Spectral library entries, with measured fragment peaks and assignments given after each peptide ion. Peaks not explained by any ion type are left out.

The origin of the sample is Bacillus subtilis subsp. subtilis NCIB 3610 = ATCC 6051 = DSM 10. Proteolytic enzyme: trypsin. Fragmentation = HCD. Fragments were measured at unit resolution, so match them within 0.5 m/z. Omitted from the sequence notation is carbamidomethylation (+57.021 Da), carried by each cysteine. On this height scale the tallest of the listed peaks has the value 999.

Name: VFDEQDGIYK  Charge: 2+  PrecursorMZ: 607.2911
pk 219.17 999 = a2+
pk 247.15 208 = b2+
pk 310.16 309 = y2+
pk 345.12 264 = b3-NH3+
pk 362.08 170 = b3+
pk 462.16 159 = y4-H2O+
pk 463.10 162 = a4+
pk 480.35 570 = y4+
pk 595.19 198 = y5+
pk 852.34 207 = y7+
pk 967.39 829 = y8+
pk 968.38 250 = y8+ isotope
pk 1114.38 260 = y9+
pk 1115.51 175 = y9+ isotope
Confidence: 99%